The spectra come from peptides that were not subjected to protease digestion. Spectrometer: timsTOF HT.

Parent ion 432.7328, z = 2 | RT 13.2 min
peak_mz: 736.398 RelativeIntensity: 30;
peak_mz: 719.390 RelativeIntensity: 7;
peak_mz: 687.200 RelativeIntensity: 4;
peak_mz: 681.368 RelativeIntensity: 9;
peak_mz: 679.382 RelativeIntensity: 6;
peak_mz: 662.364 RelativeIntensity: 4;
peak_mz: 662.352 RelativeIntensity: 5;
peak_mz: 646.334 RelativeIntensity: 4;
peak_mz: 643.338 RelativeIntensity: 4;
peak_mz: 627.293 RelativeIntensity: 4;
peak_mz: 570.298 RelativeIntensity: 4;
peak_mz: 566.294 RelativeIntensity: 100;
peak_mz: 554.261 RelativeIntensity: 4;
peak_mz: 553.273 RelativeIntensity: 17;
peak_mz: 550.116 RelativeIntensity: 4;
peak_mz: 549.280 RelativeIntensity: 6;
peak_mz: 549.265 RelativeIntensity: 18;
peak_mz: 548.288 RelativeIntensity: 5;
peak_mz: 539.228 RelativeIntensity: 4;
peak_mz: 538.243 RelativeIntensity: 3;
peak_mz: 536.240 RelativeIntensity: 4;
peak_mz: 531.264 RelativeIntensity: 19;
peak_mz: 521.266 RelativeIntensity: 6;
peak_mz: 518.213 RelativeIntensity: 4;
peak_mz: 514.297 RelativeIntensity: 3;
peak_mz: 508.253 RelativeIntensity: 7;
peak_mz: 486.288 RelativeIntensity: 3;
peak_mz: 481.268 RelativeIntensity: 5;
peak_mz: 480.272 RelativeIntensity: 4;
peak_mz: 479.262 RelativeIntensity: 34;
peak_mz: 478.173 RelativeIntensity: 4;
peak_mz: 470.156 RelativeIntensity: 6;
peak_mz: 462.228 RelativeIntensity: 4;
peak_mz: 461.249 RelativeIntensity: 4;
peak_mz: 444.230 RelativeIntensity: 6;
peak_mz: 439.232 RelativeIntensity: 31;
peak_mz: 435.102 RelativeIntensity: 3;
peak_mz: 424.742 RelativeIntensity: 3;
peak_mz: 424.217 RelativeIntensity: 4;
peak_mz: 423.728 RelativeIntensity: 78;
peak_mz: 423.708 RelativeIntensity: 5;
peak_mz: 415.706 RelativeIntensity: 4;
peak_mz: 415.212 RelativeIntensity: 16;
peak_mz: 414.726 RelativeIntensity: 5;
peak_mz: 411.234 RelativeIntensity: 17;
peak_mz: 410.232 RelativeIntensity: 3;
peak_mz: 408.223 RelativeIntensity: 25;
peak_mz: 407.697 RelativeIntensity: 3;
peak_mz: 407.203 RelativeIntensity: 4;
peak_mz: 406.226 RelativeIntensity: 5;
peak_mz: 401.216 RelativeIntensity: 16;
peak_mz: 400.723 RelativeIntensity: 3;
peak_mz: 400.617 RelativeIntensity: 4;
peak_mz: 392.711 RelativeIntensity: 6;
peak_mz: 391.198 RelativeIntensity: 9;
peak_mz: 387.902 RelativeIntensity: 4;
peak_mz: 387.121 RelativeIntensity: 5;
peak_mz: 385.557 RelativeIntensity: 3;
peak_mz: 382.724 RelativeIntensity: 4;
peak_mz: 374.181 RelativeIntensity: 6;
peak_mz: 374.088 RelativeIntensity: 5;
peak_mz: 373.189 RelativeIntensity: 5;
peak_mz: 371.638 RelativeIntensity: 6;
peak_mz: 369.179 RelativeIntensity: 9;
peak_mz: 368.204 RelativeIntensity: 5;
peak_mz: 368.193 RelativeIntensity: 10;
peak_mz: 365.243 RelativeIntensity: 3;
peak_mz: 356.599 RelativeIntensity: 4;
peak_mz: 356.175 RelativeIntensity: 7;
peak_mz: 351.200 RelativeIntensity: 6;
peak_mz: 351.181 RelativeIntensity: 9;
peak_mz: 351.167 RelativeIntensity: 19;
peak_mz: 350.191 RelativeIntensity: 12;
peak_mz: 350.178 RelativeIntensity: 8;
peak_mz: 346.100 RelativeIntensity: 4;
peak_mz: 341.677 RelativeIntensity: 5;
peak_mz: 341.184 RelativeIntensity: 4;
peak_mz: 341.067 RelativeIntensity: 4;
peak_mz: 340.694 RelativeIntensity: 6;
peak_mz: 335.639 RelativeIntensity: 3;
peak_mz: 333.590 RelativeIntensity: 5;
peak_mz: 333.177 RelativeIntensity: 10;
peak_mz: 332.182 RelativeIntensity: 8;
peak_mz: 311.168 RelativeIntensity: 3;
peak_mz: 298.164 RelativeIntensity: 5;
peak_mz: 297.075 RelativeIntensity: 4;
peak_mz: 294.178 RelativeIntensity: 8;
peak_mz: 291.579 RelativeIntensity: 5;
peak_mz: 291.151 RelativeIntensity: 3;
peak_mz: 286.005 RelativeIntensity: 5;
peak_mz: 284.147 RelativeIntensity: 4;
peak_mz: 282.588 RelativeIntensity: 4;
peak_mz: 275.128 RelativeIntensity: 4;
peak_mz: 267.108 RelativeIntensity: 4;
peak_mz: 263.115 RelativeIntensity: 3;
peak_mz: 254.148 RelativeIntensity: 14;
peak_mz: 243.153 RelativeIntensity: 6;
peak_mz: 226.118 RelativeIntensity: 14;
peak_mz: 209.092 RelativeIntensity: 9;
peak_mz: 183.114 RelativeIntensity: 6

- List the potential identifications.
  QGISANKF (99%)

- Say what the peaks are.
  294.178 -> y2 +KF | 408.223 -> y3 +N | 479.262 -> y4 +A | 566.294 -> y5 +S | 679.382 -> y6 +I | 736.398 -> y7 +G | 350.191 -> b7²⁺ | 391.198 -> y3-NH3 | 461.249 -> y4-H2O | 462.228 -> y4-NH3 | 548.288 -> y5-H2O | 549.265 -> y5-NH3 | 662.352 -> y6-NH3 | 368.193 -> b4-H2O | 369.179 -> b4-NH3 | 439.232 -> b5-H2O | 553.273 -> b6-H2O | 554.261 -> b6-NH3 | 681.368 -> b7-H2O | 341.184 -> b7-H2O²⁺ | 341.677 -> b7-NH3²⁺ | 423.728 -> precursor-H2O²⁺ | 424.217 -> precursor-NH3²⁺ | 401.216 -> int. SANK

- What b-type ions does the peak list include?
  b7.

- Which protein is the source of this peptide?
  Nuclear pore complex protein Nup93 (Nup93, Q8BJ71), residues 677 to 684.